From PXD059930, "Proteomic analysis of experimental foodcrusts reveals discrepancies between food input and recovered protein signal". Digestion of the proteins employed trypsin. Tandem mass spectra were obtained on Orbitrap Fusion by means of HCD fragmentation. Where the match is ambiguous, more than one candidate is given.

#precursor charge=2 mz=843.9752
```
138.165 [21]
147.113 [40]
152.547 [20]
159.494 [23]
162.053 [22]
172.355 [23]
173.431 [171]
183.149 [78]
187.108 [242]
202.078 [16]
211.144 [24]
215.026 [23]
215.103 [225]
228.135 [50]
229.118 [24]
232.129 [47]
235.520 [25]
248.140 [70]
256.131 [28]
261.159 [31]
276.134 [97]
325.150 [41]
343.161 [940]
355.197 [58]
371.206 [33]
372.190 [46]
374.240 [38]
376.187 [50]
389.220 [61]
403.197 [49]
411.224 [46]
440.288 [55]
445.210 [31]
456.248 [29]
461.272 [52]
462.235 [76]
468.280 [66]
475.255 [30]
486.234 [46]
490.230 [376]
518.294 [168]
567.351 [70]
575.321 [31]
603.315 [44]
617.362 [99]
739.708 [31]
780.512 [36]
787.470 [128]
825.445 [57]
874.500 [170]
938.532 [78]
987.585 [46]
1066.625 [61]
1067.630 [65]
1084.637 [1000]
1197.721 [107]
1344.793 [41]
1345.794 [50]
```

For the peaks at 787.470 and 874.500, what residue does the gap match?
The gap comes to 87.030. The residue that fits is serine (S), residue mass 87.032.

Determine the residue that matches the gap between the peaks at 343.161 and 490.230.
Gap of 147.069 observed, consistent with residue mass 147.068 for phenylalanine (F).

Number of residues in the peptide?
Residue count: 16.

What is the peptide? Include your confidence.
DVQFLPISGLVGSNIK [98%]

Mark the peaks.
147.113 y1; 183.149 internal LP-CO; 187.108 a2; 211.144 internal LP; 215.103 b2; 228.135 internal VQ; 248.140 internal QF-CO; 261.159 internal FL; 276.134 internal QF; 325.150 b3-H2O; 343.161 b3; 355.197 internal PISG; 372.190 internal GSNI; 374.240 y3; 389.220 internal QFL; 461.272 y4; 462.235 a4; 468.280 internal PISGL; 490.230 b4; 518.294 y5; 567.351 internal PISGLV; 575.321 a5; 603.315 b5; 617.362 y6; 787.470 y8; 874.500 y9; 987.585 y10; 1066.625 y11-H2O; 1067.630 y11-H2O 13C; 1084.637 y11; 1197.721 y12; 1344.793 y13; 1345.794 y13 13C

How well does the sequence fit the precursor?
Error +0.4 ppm vs. calculated m/z 843.9749.

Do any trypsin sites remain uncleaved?
Missed cleavages: none.